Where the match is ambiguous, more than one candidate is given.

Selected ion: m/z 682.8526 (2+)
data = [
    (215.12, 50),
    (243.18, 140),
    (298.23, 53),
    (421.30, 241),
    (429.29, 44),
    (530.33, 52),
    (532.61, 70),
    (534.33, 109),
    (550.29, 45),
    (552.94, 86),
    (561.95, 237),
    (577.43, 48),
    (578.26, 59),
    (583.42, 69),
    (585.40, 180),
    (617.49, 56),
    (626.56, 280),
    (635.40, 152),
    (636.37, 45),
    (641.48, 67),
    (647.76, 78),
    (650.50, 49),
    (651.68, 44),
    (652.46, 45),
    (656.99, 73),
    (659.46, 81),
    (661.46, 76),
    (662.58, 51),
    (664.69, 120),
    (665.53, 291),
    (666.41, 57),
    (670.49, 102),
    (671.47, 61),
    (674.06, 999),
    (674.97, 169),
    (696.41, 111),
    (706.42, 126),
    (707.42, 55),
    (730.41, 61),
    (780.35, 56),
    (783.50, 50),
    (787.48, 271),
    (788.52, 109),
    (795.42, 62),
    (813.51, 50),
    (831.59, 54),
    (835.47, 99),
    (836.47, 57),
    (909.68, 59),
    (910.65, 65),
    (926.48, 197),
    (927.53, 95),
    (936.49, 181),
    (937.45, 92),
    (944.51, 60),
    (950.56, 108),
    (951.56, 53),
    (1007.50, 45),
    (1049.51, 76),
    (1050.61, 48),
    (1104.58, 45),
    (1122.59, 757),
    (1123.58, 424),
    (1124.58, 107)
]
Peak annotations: y5+ (585.40), y7+ +TT (787.48), y8+ +Y (950.56), y9+ +G (1007.50), y10+ +N(+0.98) (1122.59), y10++ (561.95), y11++ +E (626.56), b2+ +IE (243.18), b5+ +N(+0.98)GY (578.26), b7+ +TT (780.35), y10-H2O+ (1104.58), y10-H2O++ (552.94), b6-H2O+ (661.46), a2+ (215.12), a5+ (550.29), prec-H2O++ (674.06), y7+ isotope (788.52), y8+ isotope (951.56), y10+ isotope (1123.58)
Best match: IEN(+0.98)GYTTPLLDK (confidence 99%)
Theoretical neutral mass: 1363.6871 Da | Error: +2.6 ppm | Matched intensity: 51% | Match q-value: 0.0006 | Order not fixed by the main ion series: P8-K12

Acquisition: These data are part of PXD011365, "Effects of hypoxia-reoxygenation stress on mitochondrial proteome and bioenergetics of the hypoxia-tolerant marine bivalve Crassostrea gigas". Species: Magallana gigas. Sample details: material: gill mitochondria; extract: phosphoprotein-enriched mitochondrial proteins. Protease for the digest: trypsin. The technique used to fragment the peptides was CID. Low-resolution MS/MS; allow 0.5 m/z on fragment masses.